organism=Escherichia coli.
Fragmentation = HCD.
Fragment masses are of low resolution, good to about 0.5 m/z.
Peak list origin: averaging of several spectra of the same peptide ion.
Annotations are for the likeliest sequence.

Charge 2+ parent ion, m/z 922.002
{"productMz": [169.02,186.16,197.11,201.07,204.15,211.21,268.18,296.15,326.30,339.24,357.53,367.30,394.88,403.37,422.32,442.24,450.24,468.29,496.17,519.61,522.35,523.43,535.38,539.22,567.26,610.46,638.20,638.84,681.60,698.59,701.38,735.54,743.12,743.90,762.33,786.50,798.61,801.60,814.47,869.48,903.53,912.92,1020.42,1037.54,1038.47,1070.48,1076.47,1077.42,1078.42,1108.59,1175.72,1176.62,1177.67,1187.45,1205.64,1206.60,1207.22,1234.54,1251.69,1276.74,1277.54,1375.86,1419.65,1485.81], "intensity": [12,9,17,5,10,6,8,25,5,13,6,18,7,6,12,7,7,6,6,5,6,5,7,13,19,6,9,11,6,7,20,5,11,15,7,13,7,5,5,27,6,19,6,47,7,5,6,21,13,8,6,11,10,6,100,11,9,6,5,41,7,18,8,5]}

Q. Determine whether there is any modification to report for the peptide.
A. Modifications to report: none.

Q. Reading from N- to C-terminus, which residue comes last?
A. Lysine, K.

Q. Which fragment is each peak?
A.
b(2)	201.07
b(5)-H2O	450.24
b(5)	468.29
a(6)	539.22
b(6)	567.26
a(7)	610.46
y(13)++	638.84
y(6)	701.38
b(8)	735.54
y(16)++	786.50
y(8)	869.48
b(10)	903.53
precursor-H2O++	912.92
y(10)	1037.54
y(10) isotope	1038.47
y(11)	1108.59
y(12)	1205.64
y(12) isotope	1206.60
y(13)	1276.74
y(13) isotope	1277.54
y(14)	1375.86

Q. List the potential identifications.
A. EAAPVVAPAPAPAPEVQTK (secure, 99%)

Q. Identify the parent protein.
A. Outer membrane protein A (ompA, P0A910), residues 195 to 213.